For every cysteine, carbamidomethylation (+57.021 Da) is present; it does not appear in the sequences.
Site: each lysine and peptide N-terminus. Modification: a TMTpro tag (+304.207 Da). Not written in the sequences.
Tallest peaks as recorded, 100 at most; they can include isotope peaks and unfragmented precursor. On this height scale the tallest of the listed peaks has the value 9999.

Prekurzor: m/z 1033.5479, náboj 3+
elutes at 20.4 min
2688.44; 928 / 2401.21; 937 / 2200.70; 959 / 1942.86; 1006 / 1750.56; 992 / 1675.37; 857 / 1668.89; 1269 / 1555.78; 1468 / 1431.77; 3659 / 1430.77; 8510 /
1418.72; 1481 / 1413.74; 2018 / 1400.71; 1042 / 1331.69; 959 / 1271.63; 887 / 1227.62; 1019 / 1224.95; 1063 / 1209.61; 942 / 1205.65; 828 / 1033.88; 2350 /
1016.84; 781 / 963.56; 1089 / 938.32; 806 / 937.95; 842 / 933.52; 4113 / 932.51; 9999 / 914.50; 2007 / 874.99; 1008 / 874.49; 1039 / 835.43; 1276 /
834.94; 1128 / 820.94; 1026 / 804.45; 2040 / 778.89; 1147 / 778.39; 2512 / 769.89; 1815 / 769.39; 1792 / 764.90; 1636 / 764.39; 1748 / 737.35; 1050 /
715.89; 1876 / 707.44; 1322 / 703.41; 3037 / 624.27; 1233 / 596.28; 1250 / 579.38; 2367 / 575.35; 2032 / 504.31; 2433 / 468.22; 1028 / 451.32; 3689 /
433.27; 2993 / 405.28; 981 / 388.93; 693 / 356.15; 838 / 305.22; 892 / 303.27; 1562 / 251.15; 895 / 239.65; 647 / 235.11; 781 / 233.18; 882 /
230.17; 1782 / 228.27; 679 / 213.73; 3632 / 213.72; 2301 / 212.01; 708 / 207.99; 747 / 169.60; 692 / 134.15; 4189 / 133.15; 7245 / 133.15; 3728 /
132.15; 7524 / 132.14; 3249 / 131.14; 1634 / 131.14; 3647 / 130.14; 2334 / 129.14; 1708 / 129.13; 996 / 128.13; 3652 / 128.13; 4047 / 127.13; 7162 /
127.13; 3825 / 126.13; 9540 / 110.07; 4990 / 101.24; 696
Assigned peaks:
mz,ion
451.32,y1
579.38,y2
707.44,y3
963.56,y5
1205.65,y7
1430.77,y9
715.89,y9^2
433.27,b1
504.31,b2
575.35,b3
703.41,b4
804.45,b5
932.51,b6
1331.69,b10
1418.72,b11
1555.78,b12
778.39,b12^2
834.94,b13^2
1413.74,y9-17
914.50,b6-18
1400.71,b11-18
769.39,b12-18^2
405.28,a1
251.15,HL internal
468.22,PQNQ internal
596.28,PQNQQ internal
624.27,PSQSSH internal
110.07,immonium H
305.22,tag ion
126.13,reporter ion
127.13,reporter ion
127.13,reporter ion
128.13,reporter ion
128.13,reporter ion
129.13,reporter ion
129.14,reporter ion
130.14,reporter ion
131.14,reporter ion
131.14,reporter ion
132.14,reporter ion
132.15,reporter ion
133.15,reporter ion
133.15,reporter ion
134.15,reporter ion
769.89,b12-18^2 13C
778.89,b12^2 13C
835.43,b13^2 13C
933.52,b6 13C
1431.77,y9 13C
Rank 1: QAAQTQPSQSSHLPQNQQQQQK (very high)
PTMs: only the fixed ones
Error: +2.2 ppm
Explained intensity: 78%
Protein match: Methylcytosine dioxygenase TET2 (TET2, Q6N021)
Taxon: Homo sapiens
Observed mass: 3097.622 Da
Order not shown by the fragments: P7-S10, P14-Q15, N16-Q17

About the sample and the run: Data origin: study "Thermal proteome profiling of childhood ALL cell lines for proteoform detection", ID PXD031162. Origin (species): Homo sapiens. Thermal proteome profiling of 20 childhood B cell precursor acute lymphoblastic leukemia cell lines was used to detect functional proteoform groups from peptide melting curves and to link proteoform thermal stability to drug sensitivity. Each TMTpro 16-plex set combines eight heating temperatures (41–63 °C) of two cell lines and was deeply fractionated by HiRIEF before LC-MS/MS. Sample conditions: material: cells; health: childhood B cell precursor acute lymphoblastic leukemia; extract: soluble protein after heat treatment; fraction: 57. Digestion protease: trypsin. Note that the data were acquired on Q Exactive HF with HCD fragmentation.